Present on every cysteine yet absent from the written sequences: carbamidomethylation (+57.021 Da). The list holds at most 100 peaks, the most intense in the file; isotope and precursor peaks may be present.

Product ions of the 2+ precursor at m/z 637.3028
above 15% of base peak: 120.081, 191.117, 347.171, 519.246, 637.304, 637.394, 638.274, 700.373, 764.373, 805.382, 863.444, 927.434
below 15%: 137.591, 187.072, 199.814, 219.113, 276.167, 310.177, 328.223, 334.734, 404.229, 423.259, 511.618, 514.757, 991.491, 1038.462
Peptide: FAQYGGM[Oxidation]VQTR
Confidence: secure, 99%
Modified residues: oxidation on M7
Calculated mass: 1272.5921 Da
Mass error: -0.8 ppm
Matched intensity: 65%
Protein: U7 snRNA-associated Sm-like protein LSm11 (LOC113493688, A0A7E5VGP7)
Protein positions: 94-104
Precursor neutral mass: 1272.591 Da
Stretches of unproven order: F1-A2, G5-V8, T10-R11
Peak labels: 120.08: immonium F, 191.12: a2, 219.11: b2, 276.17: y2, 347.17: b3, 404.23: y3, 519.25: y9-H2O++, 637.30: p++, 700.37: y7-CH4SO, 764.37: y7, 863.44: y8-CH4SO, 927.43: y8, 991.49: y9-CH4SO, 1038.46: y9-NH3

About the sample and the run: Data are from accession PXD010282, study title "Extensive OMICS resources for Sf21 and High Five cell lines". Species listed for the study: Spodoptera frugiperda and Trichoplusia ni. Sample details: strain: High Five; material: cells; extract: tryptic peptides, high pH reversed-phase prefractionated; method: MaxQuant Andromeda peak list, HCD FTMS. The proteins were cleaved with trypsin. Where isotope peaks gave a fragment's charge, it was converted to its singly charged m/z.